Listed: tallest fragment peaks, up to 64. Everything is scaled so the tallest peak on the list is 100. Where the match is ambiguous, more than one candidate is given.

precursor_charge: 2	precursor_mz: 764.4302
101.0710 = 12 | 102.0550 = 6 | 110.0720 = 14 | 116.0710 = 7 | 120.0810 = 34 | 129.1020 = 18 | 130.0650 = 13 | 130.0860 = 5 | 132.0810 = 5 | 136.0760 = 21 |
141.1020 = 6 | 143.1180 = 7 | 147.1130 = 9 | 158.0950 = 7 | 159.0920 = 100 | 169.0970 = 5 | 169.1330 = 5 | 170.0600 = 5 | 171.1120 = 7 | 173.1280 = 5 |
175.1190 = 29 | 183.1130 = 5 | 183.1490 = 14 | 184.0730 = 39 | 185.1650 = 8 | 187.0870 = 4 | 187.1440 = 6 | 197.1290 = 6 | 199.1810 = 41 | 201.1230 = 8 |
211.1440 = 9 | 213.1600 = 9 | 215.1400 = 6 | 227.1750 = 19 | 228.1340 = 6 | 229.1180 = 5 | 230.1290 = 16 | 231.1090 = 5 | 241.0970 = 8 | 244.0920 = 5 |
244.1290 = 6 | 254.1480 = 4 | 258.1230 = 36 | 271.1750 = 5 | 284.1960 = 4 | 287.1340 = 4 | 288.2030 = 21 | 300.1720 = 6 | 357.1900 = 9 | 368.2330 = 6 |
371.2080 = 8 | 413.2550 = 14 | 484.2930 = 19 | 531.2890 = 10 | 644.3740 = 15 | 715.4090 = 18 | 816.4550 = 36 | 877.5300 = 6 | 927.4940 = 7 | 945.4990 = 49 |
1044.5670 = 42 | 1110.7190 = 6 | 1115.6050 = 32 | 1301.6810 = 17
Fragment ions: y(1)+ +R at 175.1190 | y(2)+ +L at 288.2030 | y(4)+ +NE at 531.2890 | y(5)+ +L at 644.3740 | y(6)+ +A at 715.4090 | y(7)+ +T at 816.4550 | y(8)+ +E at 945.4990 | y(9)+ +V at 1044.5670 | y(10)+ +A at 1115.6050 | y(11)+ +W at 1301.6810 | b(2)+ +LI at 227.1750 | b(3)+ +W at 413.2550 | b(4)+ +A at 484.2930 | y(1)-NH3+ at 158.0950 | y(2)-NH3+ at 271.1750 | y(8)-H2O+ at 927.4940 | a(2)+ at 199.1810 | AV-CO internal at 143.1180 | AV internal at 171.1120 | VE-CO internal at 201.1230 | LN internal at 228.1340 | VE internal at 229.1180 | WA-CO internal at 230.1290 | NE internal at 244.0920 | WA internal at 258.1230 | IW internal at 300.1720 | WAV internal at 357.1900 | IWA internal at 371.2080 | immonium E at 102.0550 | immonium W at 159.0920
Candidates: {"LIWAVETALNELR": 0.99}
Monoisotopic mass: 1526.8457 Da | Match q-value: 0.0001 | Protein match: TPR domain-containing protein (NCU04212, V5IPI8) | Protein positions: 313-325 | Observed mass: 1526.846 Da | Stretches of unproven order: N10-E11

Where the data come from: The sample is from Neurospora crassa. For digestion, trypsin was used. Note that the instrument was Q Exactive.